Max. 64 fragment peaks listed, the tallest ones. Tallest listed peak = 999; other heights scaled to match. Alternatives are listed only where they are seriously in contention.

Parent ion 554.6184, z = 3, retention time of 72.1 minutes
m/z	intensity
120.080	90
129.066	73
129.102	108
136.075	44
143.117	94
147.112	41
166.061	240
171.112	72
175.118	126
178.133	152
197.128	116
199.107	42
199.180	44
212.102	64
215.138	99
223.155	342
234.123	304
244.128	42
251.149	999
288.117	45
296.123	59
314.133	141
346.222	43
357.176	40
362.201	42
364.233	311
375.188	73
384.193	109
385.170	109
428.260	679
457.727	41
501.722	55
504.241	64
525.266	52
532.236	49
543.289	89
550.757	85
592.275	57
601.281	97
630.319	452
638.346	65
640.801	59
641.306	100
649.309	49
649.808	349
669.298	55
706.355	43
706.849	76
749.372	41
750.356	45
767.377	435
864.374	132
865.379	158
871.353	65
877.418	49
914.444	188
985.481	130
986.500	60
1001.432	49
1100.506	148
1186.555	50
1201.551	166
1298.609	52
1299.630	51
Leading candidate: LHLPTDAFHSDGPVR
Certainty: 99%
Formula: C74H112N22O22; Calculated mass: 1660.8322 Da; Bond coverage: 11 of 14; Protein match: Uncharacterized protein (MEDL_53270, A0A8S3UF80); Residues the ladder does not order: L1-H2, G12-V14
Fragment ions: 175.118 y1 +R | 428.260 y4 +GPV | 543.289 y5 +D | 630.319 y6 +S | 767.377 y7 +H | 384.193 y7(2+) | 914.444 y8 +F | 457.727 y8(2+) | 985.481 y9 +A | 1100.506 y10 +D | 550.757 y10(2+) | 1201.551 y11 +T | 601.281 y11(2+) | 1298.609 y12 +P | 649.808 y12(2+) | 706.355 y13(2+) +L | 251.149 b2 +LH | 364.233 b3 +L | 749.372 y7-H2O | 750.356 y7-NH3 | 375.188 y7-H2O(2+) | 592.275 y11-H2O(2+) | 640.801 y12-H2O(2+) | 346.222 b3-H2O | 223.155 a2 | 171.112 internal-PT-CO | 197.128 internal-PV | 199.107 internal-PT | 288.117 internal-TDA | 296.123 internal-PTD-H2O | 314.133 internal-PTD | 385.170 internal-PTDA | 532.236 internal-PTDAF | 669.298 internal-PTDAFH | 120.080 imm(F)

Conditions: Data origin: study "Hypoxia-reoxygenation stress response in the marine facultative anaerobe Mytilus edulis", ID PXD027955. Source organism: Mytilus edulis. Conditions of this sample: material: digestive gland mitochondria; extract: phosphoprotein enrichment; treatment: normoxic control. The peptides come from proteins digested with trypsin. Spectra were acquired on Q Exactive.